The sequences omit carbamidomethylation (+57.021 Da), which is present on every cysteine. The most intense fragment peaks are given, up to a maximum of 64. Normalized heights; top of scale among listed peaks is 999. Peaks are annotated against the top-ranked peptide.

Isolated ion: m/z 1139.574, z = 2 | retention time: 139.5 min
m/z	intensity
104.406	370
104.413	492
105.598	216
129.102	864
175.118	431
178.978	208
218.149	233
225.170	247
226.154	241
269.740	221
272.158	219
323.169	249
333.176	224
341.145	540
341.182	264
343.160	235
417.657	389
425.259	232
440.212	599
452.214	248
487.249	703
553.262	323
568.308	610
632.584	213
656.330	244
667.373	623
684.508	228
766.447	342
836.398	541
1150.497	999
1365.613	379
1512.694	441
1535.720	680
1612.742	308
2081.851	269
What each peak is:
y1-H2O: 129.102
y2: 218.149
b2: 226.154
b3-H2O: 323.169
y3: 333.176
internal PDQ: 341.145
b3: 341.182
internal DQV: 343.160
internal PDQV: 440.212
b4-NH3: 452.214
b5: 568.308
b6: 667.373
b7: 766.447
y7: 836.398
y10: 1150.497
y12: 1365.613
y13: 1512.694
Call: KPDQVVVFSKPGCPFCVDAK
Est. probability: 0.99
Modified residues: only the fixed ones
Formula: C102H160N26O29S2
Calculated mass: 2277.1286 Da
Cleavages seen: 10 of 19
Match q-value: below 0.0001
Protein match: Glutaredoxin domain protein (L490_2831, A0ABR4RCJ5)
Protein positions: 169-188
Protein's organism: Bordetella bronchiseptica
Observed mass: 2277.133 Da
Order not fixed by the main ion series: K1-P2, Q4-V5, S9-K10, P11-C13, P14-V17, A19-K20

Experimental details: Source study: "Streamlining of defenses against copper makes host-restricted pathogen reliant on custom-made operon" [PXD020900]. Source organism: Bordetella bronchiseptica. Conditions of this sample: material: cells; medium: Stainer-Scholte medium. The protease here was trypsin. Instrument | Q Exactive.